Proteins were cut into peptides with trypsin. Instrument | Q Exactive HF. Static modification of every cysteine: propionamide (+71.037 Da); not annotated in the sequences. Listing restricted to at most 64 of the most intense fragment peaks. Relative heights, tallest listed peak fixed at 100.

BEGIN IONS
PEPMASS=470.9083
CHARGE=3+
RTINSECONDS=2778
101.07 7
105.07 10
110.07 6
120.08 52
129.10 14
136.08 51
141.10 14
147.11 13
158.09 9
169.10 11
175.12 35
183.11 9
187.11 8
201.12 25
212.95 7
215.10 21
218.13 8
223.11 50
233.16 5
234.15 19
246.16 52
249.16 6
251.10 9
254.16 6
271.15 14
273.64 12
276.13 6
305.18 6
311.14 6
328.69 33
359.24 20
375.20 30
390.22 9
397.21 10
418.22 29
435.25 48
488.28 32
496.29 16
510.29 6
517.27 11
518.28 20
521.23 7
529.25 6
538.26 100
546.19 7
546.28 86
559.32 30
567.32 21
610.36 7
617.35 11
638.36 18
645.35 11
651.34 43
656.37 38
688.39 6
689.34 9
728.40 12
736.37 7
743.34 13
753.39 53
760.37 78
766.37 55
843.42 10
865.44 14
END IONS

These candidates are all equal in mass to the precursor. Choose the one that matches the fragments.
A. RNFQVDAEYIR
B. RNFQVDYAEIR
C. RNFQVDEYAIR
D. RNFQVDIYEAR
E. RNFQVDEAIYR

Answer: D

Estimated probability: 0.99
Marked peaks:
  101.07 imm(Q)
  120.08 imm(F)
  136.08 imm(Y)
  158.09 y1-NH3
  175.12 y1
  187.11 internal-VD-CO
  215.10 internal-VD
  246.16 y2
  271.15 b2
  273.64 b4^2+
  276.13 internal-FQ
  375.20 y3
  390.22 a3
  418.22 b3
  518.28 a4
  521.23 y4-NH3
  529.25 b4-NH3
  538.26 y4
  546.28 b4
  617.35 a5
  645.35 b5
  651.34 y5
  743.34 b6-NH3
  760.37 b6
  766.37 y6
  865.44 y7
Looks chimeric with: RPELAADPAEALR (3+), giving b2 254.16, y3 359.24, y4 488.28, b4 496.29, y5 559.32, b5 567.32, b6 638.36, y6 656.37, b7 753.39